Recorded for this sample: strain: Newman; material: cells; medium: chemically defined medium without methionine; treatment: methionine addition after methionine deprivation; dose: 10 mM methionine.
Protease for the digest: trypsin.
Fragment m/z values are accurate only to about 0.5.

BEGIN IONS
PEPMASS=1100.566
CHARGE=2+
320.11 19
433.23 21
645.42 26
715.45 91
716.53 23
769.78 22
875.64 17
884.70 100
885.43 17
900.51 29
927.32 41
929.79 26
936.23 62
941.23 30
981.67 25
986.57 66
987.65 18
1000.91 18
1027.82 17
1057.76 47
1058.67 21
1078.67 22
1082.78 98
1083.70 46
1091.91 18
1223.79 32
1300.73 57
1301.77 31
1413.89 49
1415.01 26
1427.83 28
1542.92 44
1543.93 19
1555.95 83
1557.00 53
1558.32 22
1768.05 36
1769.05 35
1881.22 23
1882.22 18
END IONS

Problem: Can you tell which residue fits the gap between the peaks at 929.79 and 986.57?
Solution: The step is 56.78; glycine (G) has residue mass 57.02 and matches it.

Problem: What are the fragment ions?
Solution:
- 320.11: y3
- 433.23: y4
- 645.42: y6
- 929.79: y8
- 986.57: y9
- 1057.76: y10
- 1300.73: y12
- 1413.89: y13
- 1542.92: y14
- 936.23: y18^2
- 1000.91: y19^2
- 900.51: b9
- 1427.83: b14
- 1555.95: b15
- 1768.05: b17
- 884.70: b17^2
- 1881.22: b18
- 941.23: b18^2
- 875.64: b17-18^2
- 1091.91: precursor-18^2
- 987.65: y9 13C
- 1058.67: y10 13C
- 1301.77: y12 13C
- 1415.01: y13 13C
- 1543.93: y14 13C
- 1557.00: b15 13C
- 1769.05: b17 13C
- 1882.22: b18 13C

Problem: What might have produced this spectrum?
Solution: SIEAGTVEINEAGRKPDLPFG [99%]

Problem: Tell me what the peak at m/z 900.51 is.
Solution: For m/z 900.51, the assignment is b9: the first 9 residues (SIEAGTVEI), charge 1+.

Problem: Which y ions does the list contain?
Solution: y3, y4, y6, y8, y9, y10, y12, y13, y14, y18 and y19.